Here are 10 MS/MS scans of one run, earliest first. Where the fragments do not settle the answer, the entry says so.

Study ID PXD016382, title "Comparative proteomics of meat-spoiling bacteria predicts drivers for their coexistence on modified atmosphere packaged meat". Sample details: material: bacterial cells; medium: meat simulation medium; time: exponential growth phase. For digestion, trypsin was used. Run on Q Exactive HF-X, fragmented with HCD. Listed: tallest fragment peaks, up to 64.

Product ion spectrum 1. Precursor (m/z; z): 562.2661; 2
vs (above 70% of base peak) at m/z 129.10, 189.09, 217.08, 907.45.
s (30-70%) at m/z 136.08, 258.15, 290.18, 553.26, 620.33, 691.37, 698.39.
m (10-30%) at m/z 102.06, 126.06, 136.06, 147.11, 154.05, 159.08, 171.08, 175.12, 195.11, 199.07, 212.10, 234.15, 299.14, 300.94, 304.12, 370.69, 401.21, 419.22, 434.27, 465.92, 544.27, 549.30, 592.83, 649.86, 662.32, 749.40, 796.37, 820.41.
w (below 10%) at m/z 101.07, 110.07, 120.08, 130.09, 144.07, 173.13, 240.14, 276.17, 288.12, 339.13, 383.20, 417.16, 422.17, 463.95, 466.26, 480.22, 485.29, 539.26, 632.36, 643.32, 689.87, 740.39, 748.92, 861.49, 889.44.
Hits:
1. SESEAAN(deam)SLSK [0.99]
Monoisotopic mass: 1122.5041 Da
Backbone bonds with an ion: 8 of 10
Marked peaks: Imm-E = 102.06, y1-H2O = 129.10, y1-NH3 = 130.09, y1 = 147.11, a2 = 189.09, b2-H2O = 199.07, b2 = 217.08, y2 = 234.15, int(SEA) = 288.12, b3 = 304.12, y4 = 434.27, y5 = 549.30, precursor-H2O 2+ = 553.26, y6 = 620.33, y7 = 691.37, y8 = 820.41, y9-H2O = 889.44, y9 = 907.45

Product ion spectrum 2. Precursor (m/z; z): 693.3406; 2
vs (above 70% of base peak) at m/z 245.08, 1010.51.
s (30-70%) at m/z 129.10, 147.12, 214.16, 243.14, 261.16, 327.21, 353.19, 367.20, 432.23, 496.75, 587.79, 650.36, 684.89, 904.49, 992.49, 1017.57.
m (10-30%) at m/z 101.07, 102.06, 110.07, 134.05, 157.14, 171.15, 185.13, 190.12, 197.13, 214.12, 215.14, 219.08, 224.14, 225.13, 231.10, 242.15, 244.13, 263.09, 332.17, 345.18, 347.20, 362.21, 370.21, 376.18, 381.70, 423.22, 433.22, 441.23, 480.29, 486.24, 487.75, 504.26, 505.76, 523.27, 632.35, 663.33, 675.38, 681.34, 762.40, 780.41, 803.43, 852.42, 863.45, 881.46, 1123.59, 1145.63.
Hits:
1. GHTVGAGTVTEIED [0.99]
Monoisotopic mass: 1384.6470 Da
Backbone bonds with an ion: 7 of 13
Marked peaks: Imm-E = 102.06, Imm-H = 110.07, y1 = 134.05, y2-H2O = 245.08, y2 = 263.09, b8-H2O 2+ = 332.17, y3 = 376.18, b9-H2O 2+ = 381.70, b10-H2O 2+ = 432.23, b10 2+ = 441.23, b11-H2O 2+ = 496.75, b11 2+ = 505.76, b6 = 523.27, b8-H2O = 663.33, b8 = 681.34, b9-H2O = 762.40, b9 = 780.41, b10-H2O = 863.45, b10 = 881.46, b11-H2O = 992.49, b11 = 1010.51, b12 = 1123.59

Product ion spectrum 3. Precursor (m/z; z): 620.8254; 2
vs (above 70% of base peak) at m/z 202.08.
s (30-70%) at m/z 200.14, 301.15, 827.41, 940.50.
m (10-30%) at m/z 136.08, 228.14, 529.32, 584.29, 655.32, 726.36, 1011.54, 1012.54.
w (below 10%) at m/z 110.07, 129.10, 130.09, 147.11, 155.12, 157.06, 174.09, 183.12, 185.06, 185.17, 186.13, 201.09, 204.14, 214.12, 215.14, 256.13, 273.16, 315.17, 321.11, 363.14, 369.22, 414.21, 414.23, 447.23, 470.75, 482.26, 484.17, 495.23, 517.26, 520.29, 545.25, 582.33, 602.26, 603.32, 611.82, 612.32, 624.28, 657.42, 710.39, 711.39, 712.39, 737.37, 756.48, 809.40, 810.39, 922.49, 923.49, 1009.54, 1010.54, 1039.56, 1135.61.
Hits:
1. SNVITAAHNEGK [0.99]
Monoisotopic mass: 1239.6208 Da
Backbone bonds with an ion: 9 of 11
Marked peaks: Imm-H = 110.07, y1-H2O = 129.10, y1-NH3 = 130.09, y1 = 147.11, a2 = 174.09, b2-NH3 = 185.06, y2-H2O = 186.13, b2 = 202.08, y2 = 204.14, int(NV) = 214.12, int(IT) = 215.14, a3 = 273.16, b3 = 301.15, y3-H2O = 315.17, y8 2+ = 414.21, y4 = 447.23, y9 2+ = 470.75, y10 2+ = 520.29, y5 = 584.29, precursor-H2O 2+ = 611.82, precursor-NH3 2+ = 612.32, y6 = 655.32, y7 = 726.36, y8-H2O = 809.40, y8-NH3 = 810.39, y8 = 827.41, y9-H2O = 922.49, y9 = 940.50, y10 = 1039.56

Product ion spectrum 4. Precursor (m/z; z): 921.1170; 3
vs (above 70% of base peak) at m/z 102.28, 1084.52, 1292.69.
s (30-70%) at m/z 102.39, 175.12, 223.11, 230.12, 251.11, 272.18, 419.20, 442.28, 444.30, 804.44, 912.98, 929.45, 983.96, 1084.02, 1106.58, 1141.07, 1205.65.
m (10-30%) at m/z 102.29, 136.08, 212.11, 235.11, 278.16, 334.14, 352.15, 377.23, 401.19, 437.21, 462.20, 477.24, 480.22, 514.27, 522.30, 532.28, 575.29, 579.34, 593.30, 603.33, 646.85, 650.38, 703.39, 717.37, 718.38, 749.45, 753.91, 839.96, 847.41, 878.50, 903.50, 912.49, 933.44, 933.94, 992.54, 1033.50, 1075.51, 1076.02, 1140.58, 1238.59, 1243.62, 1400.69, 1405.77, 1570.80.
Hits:
1. SYTQITVTGDNAQHSNLPDNPEVMK isolated at M+2 [0.99]
Monoisotopic mass: 2758.2868 Da
Backbone bonds with an ion: 14 of 24
Marked peaks: Imm-Y = 136.08, a2 = 223.11, b2 = 251.11, y2 = 278.16, b3-H2O = 334.14, b3 = 352.15, y3 = 377.23, b4-H2O = 462.20, b4 = 480.22, b5-H2O = 575.29, b5 = 593.30, y5 = 603.33, y6 = 717.37, y15 2+ = 847.41, y8 = 929.45, y17 2+ = 933.44, y17 2+ isotope = 933.94, y18 2+ = 983.96, y19 2+ = 1033.50, y20-NH3 2+ = 1075.51, y20 2+ = 1084.02, y20 2+ isotope = 1084.52, y11 = 1243.62

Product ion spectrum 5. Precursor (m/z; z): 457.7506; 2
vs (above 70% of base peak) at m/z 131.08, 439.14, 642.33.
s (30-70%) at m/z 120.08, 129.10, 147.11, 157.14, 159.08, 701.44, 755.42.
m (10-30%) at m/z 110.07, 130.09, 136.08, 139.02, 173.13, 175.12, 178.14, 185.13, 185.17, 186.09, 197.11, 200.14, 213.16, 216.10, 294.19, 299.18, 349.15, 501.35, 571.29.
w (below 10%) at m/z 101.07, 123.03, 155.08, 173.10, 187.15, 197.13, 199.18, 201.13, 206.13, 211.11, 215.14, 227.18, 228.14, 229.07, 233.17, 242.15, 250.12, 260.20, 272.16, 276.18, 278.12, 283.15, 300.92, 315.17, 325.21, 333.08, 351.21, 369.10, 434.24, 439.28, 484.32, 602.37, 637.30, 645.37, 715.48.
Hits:
1. SAIANYFK isolated at M+1 [0.98]
Monoisotopic mass: 912.4705 Da
Backbone bonds with an ion: 5 of 7
Marked peaks: Imm-F = 120.08, y1-H2O = 129.10, y1-NH3 = 130.09, a2 = 131.08, Imm-Y = 136.08, y1 = 147.11, b2 = 159.08, b3 = 272.16, y2-H2O = 276.18, y2 = 294.19, int(IAN) = 299.18, int(ANY) = 349.15, y4 = 571.29, y5 = 642.33, y6 = 755.42

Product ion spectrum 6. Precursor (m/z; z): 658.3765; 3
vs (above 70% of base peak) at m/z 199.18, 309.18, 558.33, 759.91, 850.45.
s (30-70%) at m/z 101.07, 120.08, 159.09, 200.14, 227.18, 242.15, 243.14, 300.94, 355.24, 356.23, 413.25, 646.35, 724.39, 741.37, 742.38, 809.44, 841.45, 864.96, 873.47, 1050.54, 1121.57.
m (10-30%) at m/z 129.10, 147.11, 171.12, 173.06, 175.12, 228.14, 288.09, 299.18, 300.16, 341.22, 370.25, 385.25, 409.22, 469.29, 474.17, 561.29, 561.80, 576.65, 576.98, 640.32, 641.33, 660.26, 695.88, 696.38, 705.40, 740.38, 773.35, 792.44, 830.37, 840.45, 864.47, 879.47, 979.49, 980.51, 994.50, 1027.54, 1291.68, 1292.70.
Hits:
1. ILQVAGVGLAAEPTKDAYR isolated at M+1 [0.99]
Monoisotopic mass: 1971.0789 Da
Backbone bonds with an ion: 12 of 18
Marked peaks: Imm-Q = 101.07, int(VA) = 171.12, y1 = 175.12, a2 = 199.18, int(QV-CO) = 200.14, b2 = 227.18, int(QV) = 228.14, int(LQ) = 242.15, int(QVA) = 299.18, int(LQV) = 341.22, b3 = 355.24, y3 = 409.22, y10 2+ = 561.29, y12 2+ = 646.35, y13 2+ = 695.88, y13 2+ isotope = 696.38, y14 2+ = 724.39, y15 2+ = 759.91, y16 2+ = 809.44, y7 = 850.45, y17-H2O 2+ = 864.47, y17-NH3 2+ = 864.96, y17 2+ = 873.47, y8 = 979.49, y9 = 1050.54, y10 = 1121.57, y12 = 1291.68

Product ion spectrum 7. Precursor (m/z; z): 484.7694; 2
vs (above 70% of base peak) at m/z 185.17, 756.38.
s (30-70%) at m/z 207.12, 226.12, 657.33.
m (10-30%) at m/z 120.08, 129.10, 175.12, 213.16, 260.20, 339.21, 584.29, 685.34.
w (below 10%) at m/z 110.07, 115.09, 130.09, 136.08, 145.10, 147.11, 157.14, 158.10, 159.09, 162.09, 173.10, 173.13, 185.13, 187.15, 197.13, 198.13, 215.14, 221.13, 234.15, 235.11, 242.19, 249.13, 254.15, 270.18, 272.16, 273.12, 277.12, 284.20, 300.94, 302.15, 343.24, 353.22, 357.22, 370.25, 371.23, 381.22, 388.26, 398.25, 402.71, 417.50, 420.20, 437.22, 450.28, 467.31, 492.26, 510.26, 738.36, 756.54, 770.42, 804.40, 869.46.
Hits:
1. VIATFFDR [0.99]
Monoisotopic mass: 967.5127 Da
Backbone bonds with an ion: 6 of 7
Marked peaks: Imm-F = 120.08, int(AT-CO) = 145.10, int(IA-CO) = 157.14, y1-NH3 = 158.10, int(AT) = 173.10, y1 = 175.12, int(IA) = 185.13, a2 = 185.17, b2 = 213.16, int(TF-CO) = 221.13, int(TF) = 249.13, y2-NH3 = 273.12, b3 = 284.20, y3-NH3 = 420.20, y3 = 437.22, y4 = 584.29, y5 = 685.34, y6-H2O = 738.36, y6 = 756.38, y7 = 869.46

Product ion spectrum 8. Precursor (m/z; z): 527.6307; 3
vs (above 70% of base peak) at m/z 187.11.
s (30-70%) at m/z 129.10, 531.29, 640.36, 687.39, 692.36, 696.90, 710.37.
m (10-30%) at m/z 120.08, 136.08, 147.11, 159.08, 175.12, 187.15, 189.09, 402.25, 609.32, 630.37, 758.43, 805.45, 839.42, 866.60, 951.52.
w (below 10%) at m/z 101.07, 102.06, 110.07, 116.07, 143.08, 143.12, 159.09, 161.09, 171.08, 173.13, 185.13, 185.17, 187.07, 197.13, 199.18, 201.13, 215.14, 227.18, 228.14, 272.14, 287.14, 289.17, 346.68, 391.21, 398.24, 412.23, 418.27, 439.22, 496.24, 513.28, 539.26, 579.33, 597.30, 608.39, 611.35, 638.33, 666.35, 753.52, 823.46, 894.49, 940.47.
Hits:
1. (cam)-LMHGLTLAGVELNR [0.40]
2. LMH(cam)GLTLAGVELNR [0.20]
3. LM(cam)HGLTLAGVELNR [0.10]
4. none of these [0.30]
The peaks do not settle the modification site.
Marked peaks, assuming the first: Imm-E = 102.06, Imm-H = 110.07, a1 = 143.12, y1 = 175.12, int(LA) = 185.13, int(LT-CO) = 187.15, int(LT-H2O) = 197.13, int(LT) = 215.14, int(LN) = 228.14, y2-NH3 = 272.14, y2 = 289.17, b6-H2O 2+ = 346.68, y3 = 402.25, b7 2+ = 412.23, b3 = 439.22, b4 = 496.24, y4-H2O = 513.28, y4 = 531.29, b5 = 609.32, y5 = 630.37, y6 = 687.39, b6-H2O = 692.36, b6 = 710.37, y7 = 758.43, b7-H2O = 805.45, b7 = 823.46, b8 = 894.49, b9 = 951.52

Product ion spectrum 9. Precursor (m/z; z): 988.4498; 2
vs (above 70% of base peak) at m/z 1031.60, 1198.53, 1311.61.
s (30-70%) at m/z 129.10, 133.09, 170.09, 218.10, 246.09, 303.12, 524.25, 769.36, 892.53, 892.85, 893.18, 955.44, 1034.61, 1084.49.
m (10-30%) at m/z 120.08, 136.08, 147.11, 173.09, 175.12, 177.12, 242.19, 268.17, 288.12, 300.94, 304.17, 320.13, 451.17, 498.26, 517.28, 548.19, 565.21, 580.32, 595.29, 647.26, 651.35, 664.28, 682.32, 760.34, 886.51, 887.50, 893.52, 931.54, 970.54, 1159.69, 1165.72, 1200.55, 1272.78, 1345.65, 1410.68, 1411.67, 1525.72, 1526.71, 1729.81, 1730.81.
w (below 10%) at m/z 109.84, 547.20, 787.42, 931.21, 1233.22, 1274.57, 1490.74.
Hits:
1. NMGFDVLNEWSSAGYER isolated at M+1 [0.99]
Monoisotopic mass: 1973.8578 Da
Backbone bonds with an ion: 14 of 16
Marked peaks: Imm-F = 120.08, Imm-Y = 136.08, y1 = 175.12, a2 = 218.10, b2 = 246.09, b3 = 303.12, y2 = 304.17, int(GFD) = 320.13, int(MGFD) = 451.17, y4 = 524.25, b5-H2O = 547.20, b5-NH3 = 548.19, b5 = 565.21, y5 = 595.29, b6-NH3 = 647.26, b6 = 664.28, y6 = 682.32, b7-NH3 = 760.34, y7 = 769.36, y8 = 955.44, y9 = 1084.49, y10 = 1198.53, y11 = 1311.61, y12 = 1410.68, y13 = 1525.72, y13 isotope = 1526.71, y15 = 1729.81, y15 isotope = 1730.81

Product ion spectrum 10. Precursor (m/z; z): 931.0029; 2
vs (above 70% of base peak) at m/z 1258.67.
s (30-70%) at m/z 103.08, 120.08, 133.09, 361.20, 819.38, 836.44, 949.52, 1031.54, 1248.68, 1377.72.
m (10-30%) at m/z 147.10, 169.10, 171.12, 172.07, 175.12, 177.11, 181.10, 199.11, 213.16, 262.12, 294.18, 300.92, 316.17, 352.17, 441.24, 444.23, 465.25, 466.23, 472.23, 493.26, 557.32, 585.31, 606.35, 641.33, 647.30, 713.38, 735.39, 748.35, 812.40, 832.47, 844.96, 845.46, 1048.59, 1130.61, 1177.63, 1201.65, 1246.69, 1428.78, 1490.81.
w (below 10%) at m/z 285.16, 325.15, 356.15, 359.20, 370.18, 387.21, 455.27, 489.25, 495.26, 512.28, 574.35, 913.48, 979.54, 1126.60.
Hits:
1. GLFNGIGAVVLATGNDWR isolated at M+1 [0.90]
2. GLFN(deam)GIGAVVLATGNDWR [0.05]
Deamidation and a 13C precursor both add about 1 Da.
Monoisotopic mass: 1858.9690 Da
Backbone bonds with an ion: 12 of 17
Marked peaks, assuming the first: Imm-F = 120.08, b2 = 171.12, y1 = 175.12, int(NGI) = 285.16, y2 = 361.20, b5-NH3 = 472.23, b5 = 489.25, b6-NH3 = 585.31, y5 = 647.30, y6 = 748.35, y7 = 819.38, y16-H2O 2+ = 836.44, y9 = 1031.54, y10 = 1130.61, y11 = 1201.65, y12 = 1258.67, y14 = 1428.78